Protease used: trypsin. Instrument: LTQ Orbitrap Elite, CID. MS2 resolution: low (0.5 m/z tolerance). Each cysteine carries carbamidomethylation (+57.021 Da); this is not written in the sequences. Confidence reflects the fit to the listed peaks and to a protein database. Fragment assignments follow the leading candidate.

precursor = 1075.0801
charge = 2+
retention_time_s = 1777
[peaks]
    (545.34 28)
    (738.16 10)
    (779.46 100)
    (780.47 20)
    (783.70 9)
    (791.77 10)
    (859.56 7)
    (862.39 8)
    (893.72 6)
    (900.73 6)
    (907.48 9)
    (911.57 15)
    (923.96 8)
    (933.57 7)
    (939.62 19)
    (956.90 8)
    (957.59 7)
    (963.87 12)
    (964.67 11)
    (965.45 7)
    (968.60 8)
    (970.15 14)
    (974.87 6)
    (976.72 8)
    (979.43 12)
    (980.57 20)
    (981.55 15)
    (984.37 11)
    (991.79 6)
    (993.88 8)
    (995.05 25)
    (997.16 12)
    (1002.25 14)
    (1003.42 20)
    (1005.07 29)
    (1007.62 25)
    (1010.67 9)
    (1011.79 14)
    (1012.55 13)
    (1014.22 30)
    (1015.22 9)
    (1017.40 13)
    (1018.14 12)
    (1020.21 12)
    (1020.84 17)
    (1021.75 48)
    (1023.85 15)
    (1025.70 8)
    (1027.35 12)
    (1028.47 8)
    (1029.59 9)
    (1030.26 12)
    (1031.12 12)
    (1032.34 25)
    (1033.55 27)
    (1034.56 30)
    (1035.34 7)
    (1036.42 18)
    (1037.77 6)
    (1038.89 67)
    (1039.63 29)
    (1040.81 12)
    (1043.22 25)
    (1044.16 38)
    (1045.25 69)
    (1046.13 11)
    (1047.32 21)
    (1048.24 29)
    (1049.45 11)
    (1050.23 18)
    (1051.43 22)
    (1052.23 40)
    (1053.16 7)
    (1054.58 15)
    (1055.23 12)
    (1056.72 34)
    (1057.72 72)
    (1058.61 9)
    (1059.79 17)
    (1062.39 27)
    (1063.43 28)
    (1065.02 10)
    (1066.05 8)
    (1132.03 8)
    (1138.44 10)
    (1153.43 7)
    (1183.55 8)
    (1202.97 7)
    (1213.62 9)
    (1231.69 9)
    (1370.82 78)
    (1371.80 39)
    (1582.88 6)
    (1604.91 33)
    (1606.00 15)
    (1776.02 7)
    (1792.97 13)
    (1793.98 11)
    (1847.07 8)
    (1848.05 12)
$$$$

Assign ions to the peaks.
* 545.34 = y4
* 1370.82 = y11
* 1582.88 = y13 +PD
* 1792.97 = y15 +PL
* 779.46 = b7
* 907.48 = b8 +K
* 1054.58 = b9 +F
* 1604.91 = b14
* 859.56 = b15++ +I
* 1847.07 = b16 +E
* 1776.02 = y15-NH3
* 1037.77 = b9-NH3
* 1231.69 = b11-NH3
* 780.47 = b7 isotope
* 1371.80 = y11 isotope
* 1606.00 = b14 isotope
* 1793.98 = y15 isotope

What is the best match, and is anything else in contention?
1) SLRPLPDKFHGLQDIEQR - very strong, 99%

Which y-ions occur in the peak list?
y4, y11, y13 and y15.

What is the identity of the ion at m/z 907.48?
It is b8 at m/z 907.48: the first 8 residues (SLRPLPDK), charge 1+.

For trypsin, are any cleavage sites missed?
1 found, after K8.

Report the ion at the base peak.
m/z 779.46: b7, the first 7 residues (SLRPLPD), charge 1+.